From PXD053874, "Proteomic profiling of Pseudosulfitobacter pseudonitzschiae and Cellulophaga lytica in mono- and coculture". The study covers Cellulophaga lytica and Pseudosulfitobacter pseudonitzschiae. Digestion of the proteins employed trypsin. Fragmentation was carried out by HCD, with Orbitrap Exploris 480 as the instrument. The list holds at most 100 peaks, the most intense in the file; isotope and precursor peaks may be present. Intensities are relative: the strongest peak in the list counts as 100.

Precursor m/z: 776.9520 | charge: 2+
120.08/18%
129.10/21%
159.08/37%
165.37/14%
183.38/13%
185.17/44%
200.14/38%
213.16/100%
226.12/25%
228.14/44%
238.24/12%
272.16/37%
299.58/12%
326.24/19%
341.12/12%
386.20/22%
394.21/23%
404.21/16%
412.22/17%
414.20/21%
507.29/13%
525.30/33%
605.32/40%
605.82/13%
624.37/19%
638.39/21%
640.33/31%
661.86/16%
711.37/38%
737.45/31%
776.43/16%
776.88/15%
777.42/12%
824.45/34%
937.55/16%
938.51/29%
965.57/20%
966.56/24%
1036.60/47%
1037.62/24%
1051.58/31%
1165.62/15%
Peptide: VLLPQSVIDAINLGT (99%)
Calculated monoisotopic mass: 1551.8872 Da | Error: +1.4 ppm | Intensity explained: 43% | Bond coverage: 7 of 14 | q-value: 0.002 | Protein's organism: Cellulophaga lytica | Precursor neutral mass: 1551.889 Da
Peak labels: 404.21 is y4+, 213.16 is b2+, 326.24 is b3+, 638.39 is b6+, 737.45 is b7+, 965.57 is b9+, 1036.60 is b10+, 159.08 is y2-H2O+, 272.16 is y3-H2O+, 386.20 is y4-H2O+, 185.17 is a2+, 412.22 is internal-PQSV, 414.20 is internal-DAIN, 525.30 is internal-PQSVI